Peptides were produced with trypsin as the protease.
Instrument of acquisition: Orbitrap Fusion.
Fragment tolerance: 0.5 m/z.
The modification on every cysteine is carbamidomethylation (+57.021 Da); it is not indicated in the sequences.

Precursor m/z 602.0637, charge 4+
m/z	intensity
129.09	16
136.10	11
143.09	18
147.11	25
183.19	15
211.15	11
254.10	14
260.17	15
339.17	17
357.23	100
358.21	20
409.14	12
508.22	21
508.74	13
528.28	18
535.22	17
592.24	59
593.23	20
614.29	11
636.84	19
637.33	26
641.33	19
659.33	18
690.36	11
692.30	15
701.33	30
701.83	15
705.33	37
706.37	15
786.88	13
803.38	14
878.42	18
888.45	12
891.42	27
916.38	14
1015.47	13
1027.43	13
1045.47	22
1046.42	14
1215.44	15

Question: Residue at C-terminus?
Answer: The residue is lysine (K).

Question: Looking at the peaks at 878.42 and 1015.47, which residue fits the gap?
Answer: The peaks are 137.05 apart, matching histidine (H) with residue mass 137.06.

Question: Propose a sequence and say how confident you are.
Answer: KM[Oxidation]CVGIEGLEGSIHGHDVIPLK
Confidence: firm
Other possibilities: none

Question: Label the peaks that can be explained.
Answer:
y3 357.23
b5 592.24
b6 705.33
y13(2+) 701.33
b8 891.42
y12(2+) 637.33
y1 147.11
y9(2+) 508.22
b5+i 593.23
y3+i 358.21
y8 878.42
b4 535.22
y3-H2O 339.17
y1-H2O 129.09
y2 260.17
b6+i 706.37
y7-H2O 803.38
y15(2+) 786.88
y9 1015.47